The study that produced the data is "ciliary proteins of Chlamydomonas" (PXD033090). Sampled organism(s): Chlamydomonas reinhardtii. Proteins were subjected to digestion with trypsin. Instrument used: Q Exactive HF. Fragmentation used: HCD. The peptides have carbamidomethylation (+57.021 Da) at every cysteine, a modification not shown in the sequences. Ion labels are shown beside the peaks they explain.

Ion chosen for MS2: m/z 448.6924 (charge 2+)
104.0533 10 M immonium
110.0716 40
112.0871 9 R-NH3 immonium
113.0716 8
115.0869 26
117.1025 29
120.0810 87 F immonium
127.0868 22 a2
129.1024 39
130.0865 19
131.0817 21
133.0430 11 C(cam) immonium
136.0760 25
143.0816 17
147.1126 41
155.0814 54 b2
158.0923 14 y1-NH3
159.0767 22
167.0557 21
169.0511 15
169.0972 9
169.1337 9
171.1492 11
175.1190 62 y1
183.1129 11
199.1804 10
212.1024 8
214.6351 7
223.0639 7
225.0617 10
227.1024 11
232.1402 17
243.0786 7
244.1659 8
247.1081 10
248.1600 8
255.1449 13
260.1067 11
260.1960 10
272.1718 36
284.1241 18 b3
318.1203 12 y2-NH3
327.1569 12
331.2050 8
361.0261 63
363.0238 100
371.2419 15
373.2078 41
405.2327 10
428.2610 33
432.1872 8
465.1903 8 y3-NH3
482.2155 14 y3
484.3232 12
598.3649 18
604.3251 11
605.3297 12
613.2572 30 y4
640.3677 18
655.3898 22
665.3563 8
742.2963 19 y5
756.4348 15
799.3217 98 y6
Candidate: PGEMFCR
Estimated probability: 98%
Mods: only the fixed ones; Calculated monoisotopic mass: 895.3680 Da; Matched intensity: 33%; Bond coverage: 5 of 6; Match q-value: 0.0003; Protein's organism: Chlamydomonas reinhardtii; Observed mass: 895.370 Da; Order not shown by the fragments: F5-C6